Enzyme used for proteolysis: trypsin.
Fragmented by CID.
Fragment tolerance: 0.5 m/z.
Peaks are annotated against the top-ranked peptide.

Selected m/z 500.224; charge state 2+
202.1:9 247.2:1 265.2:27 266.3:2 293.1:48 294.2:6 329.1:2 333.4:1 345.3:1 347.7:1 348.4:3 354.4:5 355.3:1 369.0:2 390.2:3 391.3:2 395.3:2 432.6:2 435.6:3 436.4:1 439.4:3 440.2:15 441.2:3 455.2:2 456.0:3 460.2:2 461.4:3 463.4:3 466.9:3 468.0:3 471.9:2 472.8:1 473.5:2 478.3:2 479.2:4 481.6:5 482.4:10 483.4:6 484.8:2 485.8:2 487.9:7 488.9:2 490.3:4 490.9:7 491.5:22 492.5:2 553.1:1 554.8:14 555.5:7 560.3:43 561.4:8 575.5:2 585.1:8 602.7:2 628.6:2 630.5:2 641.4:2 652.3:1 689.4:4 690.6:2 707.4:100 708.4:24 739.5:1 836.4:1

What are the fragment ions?
- 348.4: y3 +SNK
- 463.4: y4 +D
- 560.3: y5 +P
- 707.4: y6 +F
- 354.4: y6++
- 293.1: b2 +YE
- 440.2: b3 +F
- 689.4: y6-H2O
- 265.2: a2
- 491.5: prec-H2O++
- 441.2: b3 isotope
- 561.4: y5 isotope
- 708.4: y6 isotope

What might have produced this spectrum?
YEFPDSNK (confidence 99%)

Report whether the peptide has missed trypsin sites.
No, none.

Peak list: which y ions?
y3, y4, y5 and y6.